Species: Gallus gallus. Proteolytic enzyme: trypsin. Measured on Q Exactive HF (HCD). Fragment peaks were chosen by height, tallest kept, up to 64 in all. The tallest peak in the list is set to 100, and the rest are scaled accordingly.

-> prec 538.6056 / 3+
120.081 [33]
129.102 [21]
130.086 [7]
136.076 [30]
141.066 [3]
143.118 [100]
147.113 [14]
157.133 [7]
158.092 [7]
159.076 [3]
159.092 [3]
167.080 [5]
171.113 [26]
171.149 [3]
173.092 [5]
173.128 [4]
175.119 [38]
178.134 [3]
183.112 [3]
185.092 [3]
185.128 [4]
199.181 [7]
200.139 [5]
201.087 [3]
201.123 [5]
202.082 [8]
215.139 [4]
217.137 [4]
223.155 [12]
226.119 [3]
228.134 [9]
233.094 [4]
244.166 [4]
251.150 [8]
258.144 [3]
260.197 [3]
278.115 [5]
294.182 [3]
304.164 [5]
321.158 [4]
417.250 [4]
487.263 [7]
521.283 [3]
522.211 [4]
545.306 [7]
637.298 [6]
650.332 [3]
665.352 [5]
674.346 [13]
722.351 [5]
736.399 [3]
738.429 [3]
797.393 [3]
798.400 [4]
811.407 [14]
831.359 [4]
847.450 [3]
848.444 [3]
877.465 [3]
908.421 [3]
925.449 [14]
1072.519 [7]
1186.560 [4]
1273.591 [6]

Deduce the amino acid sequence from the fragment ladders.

Precursor neutral mass is 1612.795 Da (m/z 538.6056, charge state 3+).

y series, C-terminal residue first, counted from water plus a proton (19.018):
y1 175.119: +156.101 = R
y2 304.164: +129.045 = E
y3 417.250: +113.086 = L/I
y4 545.306: +128.056 = Q
y5 674.346: +129.040 = E
y6 811.407: +137.061 = H
y7 925.449: +114.042 = N
y8 1072.519: +147.070 = F
y9 1186.560: +114.041 = N
y10 1273.591: +87.031 = S
Mass difference, last y ion to MH+: 340.21 = unidentified residues

b ladder, starting at 1.007 for a proton, read from the N-terminus:
b2 171.113: +170.106 = a gap that fits A + V, or G + L/I (order open)
b3 228.134: +57.021 = G

Given the precursor mass, the b ion at 228.134 and the y ion at 1273.591 break bonds that are 113.08 apart: L/I

So far the sequence reads {170.106}GLSNFNHEQLER, with masses in place of the unread parts. Read L as L or I.

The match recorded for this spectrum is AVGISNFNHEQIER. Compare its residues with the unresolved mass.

AV accounts for the 170.106 gap (calc. 170.106).
Total: 1612.796 Da calculated, 1612.795 Da from the precursor.

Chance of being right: 99%
Peak annotations: y1 (175.119) | y2 (304.164) | y3 (417.250) | y4 (545.306) | y5 (674.346) | y6 (811.407) | y7 (925.449) | y8 (1072.519) | y9 (1186.560) | y10 (1273.591) | y10++ (637.298) | y12++ (722.351) | b2 (171.113) | b3 (228.134) | y1-NH3 (158.092) | y7-NH3 (908.421) | a2 (143.118) | a3 (200.139) | int. IS-CO (173.128) | int. IS-H2O (183.112) | int. IS (201.123) | int. SN (202.082) | int. GIS (258.144) | imm F (120.081)